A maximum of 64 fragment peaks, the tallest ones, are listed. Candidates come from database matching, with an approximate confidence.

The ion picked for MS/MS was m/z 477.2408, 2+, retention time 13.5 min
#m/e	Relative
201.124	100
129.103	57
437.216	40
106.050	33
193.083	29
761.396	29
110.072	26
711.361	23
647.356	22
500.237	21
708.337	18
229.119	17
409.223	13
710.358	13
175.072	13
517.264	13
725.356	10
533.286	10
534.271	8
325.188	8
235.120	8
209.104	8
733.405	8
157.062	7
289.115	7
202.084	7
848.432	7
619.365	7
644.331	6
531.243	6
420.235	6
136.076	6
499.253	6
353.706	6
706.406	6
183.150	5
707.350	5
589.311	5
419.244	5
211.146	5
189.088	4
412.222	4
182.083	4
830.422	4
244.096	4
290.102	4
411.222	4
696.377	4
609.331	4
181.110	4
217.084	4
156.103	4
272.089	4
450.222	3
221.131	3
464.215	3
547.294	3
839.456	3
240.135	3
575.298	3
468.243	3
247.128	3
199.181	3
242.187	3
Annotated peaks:
y1 106.050
y2 193.083
y5 517.264
y7 725.356
b2 229.119
b4 437.216
b5 534.271
b6 647.356
b7 761.396
b8 848.432
y2-H2O 175.072
y3-H2O 289.115
y3-NH3 290.102
y5-H2O 499.253
y5-NH3 500.237
y7-H2O 707.350
y7-NH3 708.337
b8-H2O 830.422
a2 201.124
a4 409.223
a7 733.405
internal AH-CO 181.110
internal PI-CO 183.150
internal NS 202.084
internal AH 209.104
internal PI 211.146
internal HP 235.120
internal PIN 325.188
internal PINS 412.222
internal IAHP 419.244
immonium H 110.072
First choice: DIAHPINSS
Est. probability: 0.99
Monoisotopic mass: 952.4614 Da | Backbone bonds with an ion: 6 of 8 | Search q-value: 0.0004 | Source protein: Putative septation protein SpoVG (spoVG, A0A1M6CUM7) | Residues: 59-67 | Observed mass: 952.467 Da | Specificity: one end was not made by the enzyme | Order taken from the database: D1-I2, A3-H4

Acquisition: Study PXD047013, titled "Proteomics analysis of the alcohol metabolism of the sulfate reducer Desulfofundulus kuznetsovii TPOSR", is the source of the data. Derived from Desulfofundulus sp. TPOSR. The sample: strain: TPOSR (DSM 110707); genome: GCF_011393055.1; material: cells; time: mid-exponential phase. enzyme=trypsin. The measurements used Orbitrap Exploris 480 as the mass spectrometer and HCD for fragmentation.